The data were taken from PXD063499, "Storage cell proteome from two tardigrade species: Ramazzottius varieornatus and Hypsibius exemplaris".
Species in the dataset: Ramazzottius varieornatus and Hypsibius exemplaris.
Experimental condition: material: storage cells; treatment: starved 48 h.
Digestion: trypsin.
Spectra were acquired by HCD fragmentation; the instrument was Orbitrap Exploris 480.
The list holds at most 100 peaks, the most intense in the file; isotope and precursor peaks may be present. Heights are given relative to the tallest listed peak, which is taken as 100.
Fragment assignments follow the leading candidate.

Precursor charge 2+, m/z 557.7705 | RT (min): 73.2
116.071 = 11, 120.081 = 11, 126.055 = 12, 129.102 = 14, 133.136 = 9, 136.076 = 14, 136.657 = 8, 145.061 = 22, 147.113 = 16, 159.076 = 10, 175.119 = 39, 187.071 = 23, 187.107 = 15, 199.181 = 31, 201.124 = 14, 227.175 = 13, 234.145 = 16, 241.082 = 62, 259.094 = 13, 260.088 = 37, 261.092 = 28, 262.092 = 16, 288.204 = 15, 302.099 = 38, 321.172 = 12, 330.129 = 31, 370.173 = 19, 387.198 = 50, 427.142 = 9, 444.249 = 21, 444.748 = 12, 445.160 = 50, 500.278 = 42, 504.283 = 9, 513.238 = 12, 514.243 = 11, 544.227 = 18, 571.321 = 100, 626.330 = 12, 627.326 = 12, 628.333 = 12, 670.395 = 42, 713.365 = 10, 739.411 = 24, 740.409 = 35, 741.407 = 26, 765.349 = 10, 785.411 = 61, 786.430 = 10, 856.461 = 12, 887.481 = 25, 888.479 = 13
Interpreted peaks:
y1 175.119
y3 387.198
y4 500.278
y5 571.321
y6 670.395
y7 785.411
y8 856.461
b2 259.094
b3 330.129
b4 445.160
b5 544.227
y3-NH3 370.173
b2-H2O 241.082
b4-H2O 427.142
a1 116.071
internal DA-CO 159.076
internal DA 187.071
internal DAD 302.099
Peptide call: [+42.0106]-TDADVALPDR
Confidence in the match: 99%
Chemical formula: C46H75N13O19
Calculated monoisotopic mass: 1113.5302 Da
Error: -3.4 ppm
Source protein: Aquaporin-3 (RvY_00973-1, A0A1D1UPF1)
Location: 2-11
Precursor neutral mass: 1113.526 Da